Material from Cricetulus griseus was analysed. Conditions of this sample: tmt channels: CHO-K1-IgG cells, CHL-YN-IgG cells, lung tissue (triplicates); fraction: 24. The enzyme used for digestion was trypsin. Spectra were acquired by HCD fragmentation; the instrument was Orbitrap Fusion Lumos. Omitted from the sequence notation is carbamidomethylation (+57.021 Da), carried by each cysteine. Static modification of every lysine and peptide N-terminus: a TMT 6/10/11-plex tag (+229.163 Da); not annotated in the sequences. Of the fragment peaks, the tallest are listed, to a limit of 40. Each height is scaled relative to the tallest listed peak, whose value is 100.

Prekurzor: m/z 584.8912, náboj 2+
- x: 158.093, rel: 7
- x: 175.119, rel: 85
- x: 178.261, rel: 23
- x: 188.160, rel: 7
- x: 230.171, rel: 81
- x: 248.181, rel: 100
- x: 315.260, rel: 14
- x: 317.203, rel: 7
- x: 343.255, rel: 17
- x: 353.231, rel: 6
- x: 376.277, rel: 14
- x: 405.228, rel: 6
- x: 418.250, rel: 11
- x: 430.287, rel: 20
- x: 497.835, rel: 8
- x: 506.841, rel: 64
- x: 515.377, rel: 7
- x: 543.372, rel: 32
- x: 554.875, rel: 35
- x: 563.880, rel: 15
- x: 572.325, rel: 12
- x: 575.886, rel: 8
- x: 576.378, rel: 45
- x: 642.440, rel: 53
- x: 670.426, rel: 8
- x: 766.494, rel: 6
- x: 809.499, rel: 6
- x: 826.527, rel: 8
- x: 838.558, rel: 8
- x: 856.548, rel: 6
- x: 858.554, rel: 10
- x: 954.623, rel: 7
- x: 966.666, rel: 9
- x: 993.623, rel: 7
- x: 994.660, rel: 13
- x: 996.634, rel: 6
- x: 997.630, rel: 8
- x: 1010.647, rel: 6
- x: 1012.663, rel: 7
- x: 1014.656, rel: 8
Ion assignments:
175.119 y1
826.527 y7
343.255 b1
430.287 b2
543.372 b3
642.440 b4
838.558 b6
994.660 b7
497.835 b7 2+
158.093 y1-NH3
809.499 y7-NH3
315.260 a1
515.377 a3
966.666 a7
575.886 precursor-H2O 2+
576.378 precursor-NH3 2+
353.231 int PVR
230.171 cleaved tag
Peptide matches:
1. LSIVPVRR (0.98)
Modifications: only the fixed ones
Formula: C50[13C]4H98N15[15N]O12
Precursor mass error: +2.0 ppm
Intensity explained: 54%
Bond coverage: 6 of 7
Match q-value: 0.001
Order not fixed by the main ion series: P5-V6